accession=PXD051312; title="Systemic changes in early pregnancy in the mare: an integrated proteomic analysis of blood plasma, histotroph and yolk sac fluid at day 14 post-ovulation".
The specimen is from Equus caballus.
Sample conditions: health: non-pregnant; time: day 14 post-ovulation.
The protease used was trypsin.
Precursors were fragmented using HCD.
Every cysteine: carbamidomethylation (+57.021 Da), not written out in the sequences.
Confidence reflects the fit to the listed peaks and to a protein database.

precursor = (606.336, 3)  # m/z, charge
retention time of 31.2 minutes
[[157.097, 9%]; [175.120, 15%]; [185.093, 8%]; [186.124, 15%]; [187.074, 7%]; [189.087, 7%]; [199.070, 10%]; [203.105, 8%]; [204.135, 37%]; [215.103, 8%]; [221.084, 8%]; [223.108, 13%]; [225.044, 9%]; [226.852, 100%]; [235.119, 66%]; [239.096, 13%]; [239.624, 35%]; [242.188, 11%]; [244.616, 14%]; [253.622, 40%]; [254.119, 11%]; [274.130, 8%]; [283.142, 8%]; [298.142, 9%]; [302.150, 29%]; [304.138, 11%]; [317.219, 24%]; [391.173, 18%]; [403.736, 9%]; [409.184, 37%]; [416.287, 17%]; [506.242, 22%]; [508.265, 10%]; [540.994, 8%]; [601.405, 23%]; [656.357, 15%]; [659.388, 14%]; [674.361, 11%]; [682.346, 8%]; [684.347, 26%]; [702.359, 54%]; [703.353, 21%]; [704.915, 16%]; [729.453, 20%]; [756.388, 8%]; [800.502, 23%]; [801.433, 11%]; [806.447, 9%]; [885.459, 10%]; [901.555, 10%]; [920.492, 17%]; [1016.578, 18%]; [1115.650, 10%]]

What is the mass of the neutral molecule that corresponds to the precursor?
1815.986 Da, the result of (m/z minus 1.00728) times 3.

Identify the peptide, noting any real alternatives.
HPSSPPVVDTAQGKVLGK [99%]

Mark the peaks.
157.10 → int. PS-CO
185.09 → int. PS
186.12 → y2-H2O
204.14 → y2
215.10 → int. VD
235.12 → b2
244.62 → b5-H2O(2+)
253.62 → b5(2+)
302.15 → b6(2+)
304.14 → b3-H2O
317.22 → y3
391.17 → b4-H2O
409.18 → b4
416.29 → y4
506.24 → b5
601.41 → y6
674.36 → a7
684.35 → b7-H2O
702.36 → b7
704.92 → y14(2+)
800.50 → y8
801.43 → b8
901.56 → y9
1016.58 → y10
1115.65 → y11

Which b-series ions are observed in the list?
b2, b4, b5, b6, b7 and b8.

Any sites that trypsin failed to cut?
Missed sites: 1, after K14.

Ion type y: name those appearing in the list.
y2, y3, y4, y6, y8, y9, y10, y11 and y14.